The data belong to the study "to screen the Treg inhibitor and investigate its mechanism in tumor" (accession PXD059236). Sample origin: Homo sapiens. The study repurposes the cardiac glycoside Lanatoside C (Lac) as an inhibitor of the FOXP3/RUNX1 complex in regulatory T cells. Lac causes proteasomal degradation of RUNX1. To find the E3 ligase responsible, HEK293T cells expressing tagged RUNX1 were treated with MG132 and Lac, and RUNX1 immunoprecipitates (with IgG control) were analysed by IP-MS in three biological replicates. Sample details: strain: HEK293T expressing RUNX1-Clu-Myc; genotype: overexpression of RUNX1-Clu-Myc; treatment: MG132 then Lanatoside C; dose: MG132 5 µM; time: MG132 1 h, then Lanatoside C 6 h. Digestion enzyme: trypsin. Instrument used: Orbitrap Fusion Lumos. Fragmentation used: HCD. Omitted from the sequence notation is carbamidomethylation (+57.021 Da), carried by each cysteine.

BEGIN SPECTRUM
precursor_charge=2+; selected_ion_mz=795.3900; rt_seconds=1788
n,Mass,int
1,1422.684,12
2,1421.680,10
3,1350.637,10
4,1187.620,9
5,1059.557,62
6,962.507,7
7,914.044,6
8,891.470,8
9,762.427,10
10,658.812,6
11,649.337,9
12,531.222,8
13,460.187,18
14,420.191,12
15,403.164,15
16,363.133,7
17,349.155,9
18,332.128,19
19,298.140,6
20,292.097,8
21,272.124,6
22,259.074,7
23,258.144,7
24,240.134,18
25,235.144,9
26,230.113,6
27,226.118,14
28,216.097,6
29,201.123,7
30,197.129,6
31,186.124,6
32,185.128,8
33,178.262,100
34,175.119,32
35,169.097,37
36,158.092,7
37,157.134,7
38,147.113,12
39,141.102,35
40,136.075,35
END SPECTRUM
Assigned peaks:
175.119	y1 +R
649.337	y5
762.427	y6 +I
891.470	y7 +E
962.507	y8 +A
1059.557	y9 +P
1187.620	y10 +Q
1350.637	y11 +M(diox)
1421.680	y12 +A
169.097	b2 +AP
240.134	b3 +A
403.164	b4 +M(diox)
531.222	b5 +Q
158.092	y1-NH3
141.102	a2
226.118	internal QP
292.097	internal M(diox)Q
298.140	internal PAE
332.128	internal PAM(diox)
363.133	internal AM(diox)Q
460.187	internal PAM(diox)Q
1422.684	y12 13C
Top candidate: APAM(diox)QPAEIQFAQR
Estimated confidence: highly likely
PTMs: dioxidation on M4
Chemical formula: C68H108N20O22S
Theoretical neutral mass: 1588.7668 Da
Error: -0.8 ppm
Cleavages seen: 9 of 13
Source protein: Ribosomal RNA processing protein 1 homolog B (RRP1B, Q14684)
Position in protein: 2-15
Residues the ladder does not order: A1-P2, Q10-Q13